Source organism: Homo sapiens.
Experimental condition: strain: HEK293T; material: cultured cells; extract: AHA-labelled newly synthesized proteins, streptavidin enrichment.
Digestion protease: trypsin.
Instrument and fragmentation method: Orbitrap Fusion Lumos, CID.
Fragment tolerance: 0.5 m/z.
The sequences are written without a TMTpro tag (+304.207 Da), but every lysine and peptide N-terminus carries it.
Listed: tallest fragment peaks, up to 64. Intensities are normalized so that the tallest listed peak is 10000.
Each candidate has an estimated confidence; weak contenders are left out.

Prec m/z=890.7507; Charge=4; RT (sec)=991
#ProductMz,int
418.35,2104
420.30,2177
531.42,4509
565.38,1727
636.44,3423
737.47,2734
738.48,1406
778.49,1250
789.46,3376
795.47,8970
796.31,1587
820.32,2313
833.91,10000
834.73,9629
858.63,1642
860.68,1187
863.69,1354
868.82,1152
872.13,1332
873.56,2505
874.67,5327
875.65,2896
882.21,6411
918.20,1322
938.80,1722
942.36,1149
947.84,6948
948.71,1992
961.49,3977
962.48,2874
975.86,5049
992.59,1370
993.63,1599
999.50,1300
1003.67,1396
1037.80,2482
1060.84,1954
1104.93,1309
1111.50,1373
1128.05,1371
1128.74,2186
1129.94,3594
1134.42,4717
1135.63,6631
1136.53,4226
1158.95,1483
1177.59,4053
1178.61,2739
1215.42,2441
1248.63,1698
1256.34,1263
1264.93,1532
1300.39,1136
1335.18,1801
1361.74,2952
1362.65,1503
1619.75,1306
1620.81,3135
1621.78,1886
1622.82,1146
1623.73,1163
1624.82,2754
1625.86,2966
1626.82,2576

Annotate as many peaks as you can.
mz,ion
833.91,b10++ or y19+++
795.47,y18+++
947.84,y16++
874.67,y5
975.86,b23+++
1177.59,b8
961.49,y6 or b13++
636.44,y3
875.65,y5 iso1
1178.61,b8 iso1
737.47,y4
1215.42,b18++
1060.84,b15++
565.38,y2
1264.93,b19++
1158.95,b17++
738.48,y4 iso1
863.69,y14++
918.20,b12++
999.50,b24+++ or y23+++
1300.39,b20++

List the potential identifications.
STAQQELDGKPASPTPVIVASHTANK (99%)

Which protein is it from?
Coatomer subunit beta' (COPB2, P35606), residues 847 to 872.